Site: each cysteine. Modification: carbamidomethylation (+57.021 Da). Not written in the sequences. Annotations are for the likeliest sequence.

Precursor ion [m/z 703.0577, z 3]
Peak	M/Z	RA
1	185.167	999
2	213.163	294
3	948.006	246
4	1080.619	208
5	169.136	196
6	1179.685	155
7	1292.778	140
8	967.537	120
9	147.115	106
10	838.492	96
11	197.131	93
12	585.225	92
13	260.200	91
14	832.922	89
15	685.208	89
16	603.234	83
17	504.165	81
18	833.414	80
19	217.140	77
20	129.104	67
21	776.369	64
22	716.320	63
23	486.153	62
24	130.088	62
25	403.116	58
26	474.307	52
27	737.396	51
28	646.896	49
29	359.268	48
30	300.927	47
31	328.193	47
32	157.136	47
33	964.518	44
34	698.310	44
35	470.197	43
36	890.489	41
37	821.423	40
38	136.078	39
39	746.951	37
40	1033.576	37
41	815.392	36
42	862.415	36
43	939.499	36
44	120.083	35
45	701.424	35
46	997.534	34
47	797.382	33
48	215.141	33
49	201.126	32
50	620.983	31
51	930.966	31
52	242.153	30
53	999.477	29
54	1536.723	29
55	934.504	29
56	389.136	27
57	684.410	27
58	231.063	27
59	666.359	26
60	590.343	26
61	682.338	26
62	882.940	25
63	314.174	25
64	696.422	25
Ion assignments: 147.115 y1 +K | 260.200 y2 +I | 359.268 y3 +V | 474.307 y4 +D | 701.424 y6 +NL | 838.492 y7 +H | 967.537 y8 +E | 1080.619 y9 +I | 1179.685 y10 +V | 590.343 y10²⁺ | 1292.778 y11 +L | 646.896 y11²⁺ | 696.422 y12²⁺ +V | 746.951 y13²⁺ +T | 890.489 y16²⁺ +N[Deamidated]GD | 948.006 y17²⁺ +D | 997.534 y18²⁺ +V | 213.163 b2 +LV | 328.193 b3 +D | 716.320 b7 | 815.392 b8 +V | 129.104 y1-H2O | 130.088 y1-NH3 | 684.410 y6-NH3 | 939.499 y17-NH3²⁺ | 698.310 b7-H2O | 797.382 b8-H2O | 185.167 a2 | 201.126 int TV | 231.063 int DN[Deamidated] | 389.136 int N[Deamidated]GDT | 403.116 int DN[Deamidated]GD
Ranked matches:
  LVDN[Deamidated]GDTVLVIEHNLDVIK | 95%
Intensity explained: 66% | Cleavages seen: 15 of 18 | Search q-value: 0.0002 | Organism: Brochothrix thermosphacta | Neutral mass: 2106.151 Da

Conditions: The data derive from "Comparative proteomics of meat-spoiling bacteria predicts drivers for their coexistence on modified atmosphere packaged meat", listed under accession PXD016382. Conditions of this sample: material: bacterial cells; medium: meat simulation medium; time: exponential growth phase. Proteolytic enzyme: trypsin. MS/MS on Q Exactive HF-X, fragmentation by HCD.